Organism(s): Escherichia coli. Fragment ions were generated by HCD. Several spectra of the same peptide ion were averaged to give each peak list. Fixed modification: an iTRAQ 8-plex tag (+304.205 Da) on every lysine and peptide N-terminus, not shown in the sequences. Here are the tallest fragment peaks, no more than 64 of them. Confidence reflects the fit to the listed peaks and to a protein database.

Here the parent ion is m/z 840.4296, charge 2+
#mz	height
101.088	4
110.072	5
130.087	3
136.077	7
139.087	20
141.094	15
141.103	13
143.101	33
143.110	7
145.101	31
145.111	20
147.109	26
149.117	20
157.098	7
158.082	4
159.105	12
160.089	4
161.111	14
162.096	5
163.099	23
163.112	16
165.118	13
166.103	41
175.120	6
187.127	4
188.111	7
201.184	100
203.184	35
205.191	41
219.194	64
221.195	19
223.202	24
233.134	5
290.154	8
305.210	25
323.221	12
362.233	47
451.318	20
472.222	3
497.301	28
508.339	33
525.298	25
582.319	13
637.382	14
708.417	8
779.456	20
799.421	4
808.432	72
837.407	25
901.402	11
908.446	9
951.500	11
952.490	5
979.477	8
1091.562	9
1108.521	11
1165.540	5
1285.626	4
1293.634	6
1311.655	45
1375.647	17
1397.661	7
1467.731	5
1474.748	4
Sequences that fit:
1. GYGM[+15.9949]GDAAEGK (0.99)
Modifications: oxidation on M4; Share of listed intensity explained: 35%; Backbone bonds with an ion: 9 of 10; From protein: Pyruvate dehydrogenase E1 component (aceE, P0AFG8); Location: 394-404; Stretches of unproven order: G5-D6
Annotation: 451.318: y1; 508.339: y2; 637.382: y3; 708.417: y4; 779.456: y5; 951.500: y7; 362.233: b1; 525.298: b2; 582.319: b3; 901.402: b6; 1091.562: y9-CH4SO; 837.407: b6-CH4SO; 908.446: b7-CH4SO; 979.477: b8-CH4SO; 1108.521: b9-CH4SO; 1165.540: b10-CH4SO; 497.301: a2; 808.432: prec-CH4SO^2; 136.077: imm. Y; 305.210: intact tag; 952.490: y7 13C